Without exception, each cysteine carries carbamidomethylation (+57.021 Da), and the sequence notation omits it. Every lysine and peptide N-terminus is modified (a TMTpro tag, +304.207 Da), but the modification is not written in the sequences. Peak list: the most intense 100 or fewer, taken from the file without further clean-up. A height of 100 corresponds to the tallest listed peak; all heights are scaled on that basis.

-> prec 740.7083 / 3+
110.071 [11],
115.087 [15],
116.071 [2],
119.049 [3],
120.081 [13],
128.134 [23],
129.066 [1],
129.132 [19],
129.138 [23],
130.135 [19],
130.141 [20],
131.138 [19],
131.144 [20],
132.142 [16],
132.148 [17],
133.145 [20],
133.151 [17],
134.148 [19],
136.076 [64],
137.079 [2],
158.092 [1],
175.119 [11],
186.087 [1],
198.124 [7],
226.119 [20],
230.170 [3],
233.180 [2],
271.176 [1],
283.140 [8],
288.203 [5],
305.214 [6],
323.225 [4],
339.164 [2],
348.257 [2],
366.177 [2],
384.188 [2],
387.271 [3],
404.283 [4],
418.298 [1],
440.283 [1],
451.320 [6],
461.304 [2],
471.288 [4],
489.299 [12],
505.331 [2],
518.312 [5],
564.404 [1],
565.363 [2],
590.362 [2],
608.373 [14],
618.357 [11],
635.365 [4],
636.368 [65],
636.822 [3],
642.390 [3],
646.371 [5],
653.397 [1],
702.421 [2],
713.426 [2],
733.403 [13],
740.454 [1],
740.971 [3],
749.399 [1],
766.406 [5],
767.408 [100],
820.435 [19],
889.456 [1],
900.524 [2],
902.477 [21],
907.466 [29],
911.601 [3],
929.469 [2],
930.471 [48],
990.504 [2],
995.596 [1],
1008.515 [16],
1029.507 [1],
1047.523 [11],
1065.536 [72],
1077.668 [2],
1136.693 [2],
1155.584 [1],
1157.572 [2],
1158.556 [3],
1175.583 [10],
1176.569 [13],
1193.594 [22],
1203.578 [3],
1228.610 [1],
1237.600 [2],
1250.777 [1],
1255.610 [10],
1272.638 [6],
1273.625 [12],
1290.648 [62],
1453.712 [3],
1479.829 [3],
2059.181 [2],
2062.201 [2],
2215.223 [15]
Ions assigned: 175.119 -> y1, 288.203 -> y2, 387.271 -> y3, 518.312 -> y4, 646.371 -> y5, 733.403 -> y6, 820.435 -> y7, 907.466 -> y8, 1008.515 -> y9, 1065.536 -> y10, 1193.594 -> y11, 1290.648 -> y12, 1453.712 -> y13, 489.299 -> b2, 636.368 -> b3, 767.408 -> b4, 930.471 -> b5, 1155.584 -> b7, 158.092 -> y1-NH3, 271.176 -> y2-NH3, 889.456 -> y8-H2O, 990.504 -> y9-H2O, 1047.523 -> y10-H2O, 1175.583 -> y11-H2O, 1176.569 -> y11-NH3, 1272.638 -> y12-H2O, 1273.625 -> y12-NH3, 636.822 -> y12-H2O 2+, 471.288 -> b2-H2O, 618.357 -> b3-H2O, 749.399 -> b4-H2O, 461.304 -> a2, 608.373 -> a3, 902.477 -> a5, 186.087 -> internal QG, 198.124 -> internal PQ-CO, 226.119 -> internal PQ, 283.140 -> internal PQG, 384.188 -> internal PQGT, 120.081 -> Imm-F, 136.076 -> Imm-Y, 305.214 -> intact tag, 128.134 -> reporter, 129.132 -> reporter, 129.138 -> reporter, 130.135 -> reporter, 130.141 -> reporter, 131.138 -> reporter, 131.144 -> reporter, 132.142 -> reporter, 132.148 -> reporter, 133.145 -> reporter, 133.151 -> reporter, 134.148 -> reporter, 137.079 -> Imm-Y isotope
Hits:
1. PSFMYPQGTSSSQMVLR (prob. 99%)
Mods: only the fixed ones
Elemental formula: C91[13C]7H155N23[15N]2O29S2
Calculated mass: 2219.1040 Da
Precursor error: -0.4 ppm
Bonds covered: 15 of 16
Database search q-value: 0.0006
Taxon: Rattus norvegicus
Termini: one end was not made by the enzyme
Order taken from the database: P1-S2

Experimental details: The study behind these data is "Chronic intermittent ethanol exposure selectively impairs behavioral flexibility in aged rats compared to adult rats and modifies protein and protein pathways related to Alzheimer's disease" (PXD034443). This one is from Rattus norvegicus. Sample conditions: material: hippocampus; time: aged (70 weeks old at start); tmt mix: ethanol gavage and water gavage rats; fraction: 13. Cleaved with trypsin. Analysis was carried out on Q Exactive HF.